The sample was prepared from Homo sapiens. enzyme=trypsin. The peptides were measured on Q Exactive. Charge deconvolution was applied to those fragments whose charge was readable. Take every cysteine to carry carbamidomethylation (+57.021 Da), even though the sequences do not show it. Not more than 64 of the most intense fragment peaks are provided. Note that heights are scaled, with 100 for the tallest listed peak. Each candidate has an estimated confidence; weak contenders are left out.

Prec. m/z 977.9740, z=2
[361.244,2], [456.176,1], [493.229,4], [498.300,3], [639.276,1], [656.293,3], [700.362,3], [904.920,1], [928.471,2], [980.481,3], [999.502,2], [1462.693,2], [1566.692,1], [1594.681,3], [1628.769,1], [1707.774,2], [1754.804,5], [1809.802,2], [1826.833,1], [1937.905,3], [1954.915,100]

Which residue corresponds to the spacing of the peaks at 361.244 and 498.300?
Measured gap 137.056 versus residue mass 137.059: a match to histidine (H).

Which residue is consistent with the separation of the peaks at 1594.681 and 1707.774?
The gap equals 113.093 and corresponds to leucine or isoleucine (L/I), which has a residue mass of 113.084.

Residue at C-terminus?
K, lysine.

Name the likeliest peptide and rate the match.
SIYEYYHALDSDHLTK
Confidence: high

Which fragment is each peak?
361.244 is y(3), 498.300 is y(4), 700.362 is y(6), 928.471 is y(8), 999.502 is y(9), 1462.693 is y(12), 1754.804 is y(14), 493.229 is b(4), 656.293 is b(5), 1594.681 is b(13), 1707.774 is b(14), 1566.692 is a(13), 1954.915 is precursor, 456.176 is int(YEY)

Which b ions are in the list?
b4, b5, b13 and b14.

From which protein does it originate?
Hypoxia-inducible factor 1-alpha (HIF1A, Q16665), residues 274 to 289.

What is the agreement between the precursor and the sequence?
The theoretical value, m/z 977.9627, yields a relative error of +11.5 ppm.